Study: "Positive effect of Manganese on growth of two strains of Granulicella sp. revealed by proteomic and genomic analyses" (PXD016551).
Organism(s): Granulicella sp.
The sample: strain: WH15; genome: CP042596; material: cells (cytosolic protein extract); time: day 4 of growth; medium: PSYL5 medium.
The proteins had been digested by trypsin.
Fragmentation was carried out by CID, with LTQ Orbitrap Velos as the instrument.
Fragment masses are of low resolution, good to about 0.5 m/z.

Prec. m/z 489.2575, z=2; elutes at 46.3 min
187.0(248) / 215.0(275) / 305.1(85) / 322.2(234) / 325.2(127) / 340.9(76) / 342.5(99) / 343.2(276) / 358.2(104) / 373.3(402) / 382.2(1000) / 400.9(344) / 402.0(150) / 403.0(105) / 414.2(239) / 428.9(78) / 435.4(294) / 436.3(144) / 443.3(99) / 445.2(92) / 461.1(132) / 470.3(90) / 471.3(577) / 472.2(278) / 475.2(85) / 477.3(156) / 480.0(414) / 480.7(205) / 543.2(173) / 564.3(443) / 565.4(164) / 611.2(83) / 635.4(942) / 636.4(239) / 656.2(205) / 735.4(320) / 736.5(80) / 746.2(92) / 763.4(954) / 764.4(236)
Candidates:
1. DVQAEIFR: 99%
Formula: C43H68N12O14
Theoretical neutral mass: 976.4978 Da
Intensity explained: 63%
Bonds covered: 5 of 7
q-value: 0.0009
Precursor neutral mass: 976.500 Da
Residues whose order the peaks leave open: D1-V2, F7-R8
Fragment matches: y2 322.2, y3 435.4, y4 564.3, y5 635.4, y6 763.4, y6 2+ 382.2, b2 215.0, b3 343.2, b4 414.2, b5 543.2, b6 656.2, y2-NH3 305.1, b3-H2O 325.2, a2 187.0, precursor-H2O 2+ 480.0, y4 isotope 565.4, y5 isotope 636.4, y6 isotope 764.4